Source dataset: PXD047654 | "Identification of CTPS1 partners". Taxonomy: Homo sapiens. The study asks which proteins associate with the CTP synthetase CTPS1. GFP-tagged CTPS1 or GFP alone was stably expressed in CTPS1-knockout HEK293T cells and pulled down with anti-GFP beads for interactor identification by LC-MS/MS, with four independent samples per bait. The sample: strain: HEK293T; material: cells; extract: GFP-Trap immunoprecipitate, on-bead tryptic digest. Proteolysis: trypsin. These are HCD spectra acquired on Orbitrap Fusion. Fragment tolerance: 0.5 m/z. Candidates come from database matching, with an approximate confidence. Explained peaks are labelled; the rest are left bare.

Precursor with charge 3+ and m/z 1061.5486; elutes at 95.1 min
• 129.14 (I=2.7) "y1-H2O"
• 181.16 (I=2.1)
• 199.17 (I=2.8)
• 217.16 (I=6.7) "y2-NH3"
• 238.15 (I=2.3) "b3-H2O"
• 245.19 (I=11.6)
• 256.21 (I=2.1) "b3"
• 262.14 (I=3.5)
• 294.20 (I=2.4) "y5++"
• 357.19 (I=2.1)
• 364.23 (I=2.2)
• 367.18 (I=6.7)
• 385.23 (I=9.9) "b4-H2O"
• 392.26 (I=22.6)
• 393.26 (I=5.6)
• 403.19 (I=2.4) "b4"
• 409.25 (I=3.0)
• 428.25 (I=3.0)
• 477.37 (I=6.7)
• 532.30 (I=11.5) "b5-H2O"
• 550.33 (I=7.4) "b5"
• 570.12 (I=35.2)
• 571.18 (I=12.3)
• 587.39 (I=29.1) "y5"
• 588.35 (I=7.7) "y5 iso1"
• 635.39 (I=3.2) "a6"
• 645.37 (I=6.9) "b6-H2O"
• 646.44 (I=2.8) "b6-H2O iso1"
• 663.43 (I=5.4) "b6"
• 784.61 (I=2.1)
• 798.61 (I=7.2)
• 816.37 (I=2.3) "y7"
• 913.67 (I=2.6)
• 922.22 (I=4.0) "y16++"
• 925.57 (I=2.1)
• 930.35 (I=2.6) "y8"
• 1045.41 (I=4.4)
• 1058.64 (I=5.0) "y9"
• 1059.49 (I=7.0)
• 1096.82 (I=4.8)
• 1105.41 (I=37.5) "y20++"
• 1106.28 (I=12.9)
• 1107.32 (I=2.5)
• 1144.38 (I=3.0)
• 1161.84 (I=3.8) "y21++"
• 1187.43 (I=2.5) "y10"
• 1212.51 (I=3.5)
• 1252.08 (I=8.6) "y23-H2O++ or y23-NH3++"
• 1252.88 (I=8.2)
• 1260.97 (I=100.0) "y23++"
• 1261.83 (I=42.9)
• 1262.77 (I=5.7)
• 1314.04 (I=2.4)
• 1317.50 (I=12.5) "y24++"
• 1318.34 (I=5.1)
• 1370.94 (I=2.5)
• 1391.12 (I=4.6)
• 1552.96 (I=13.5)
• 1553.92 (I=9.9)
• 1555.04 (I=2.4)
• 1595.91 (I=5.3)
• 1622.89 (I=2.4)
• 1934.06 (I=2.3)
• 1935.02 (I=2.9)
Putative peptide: SAPFFIPTIPGLVPRYAAPEQNNDPQQSK
Confidence in the match: confident
PTMs: none
Formula: C145H220N38O43
Calculated mass: 3181.6196 Da
Precursor mass error: +1.4 ppm
Bond coverage: 12 of 28
Protein match: WD repeat-containing protein 36 (WDR36, Q8NI36)
Species: Homo sapiens
Precursor neutral mass: 3181.624 Da
Order taken from the database: S1-P3, P7-T8, P10-V13, P14-P19, N23-D24, P25-K29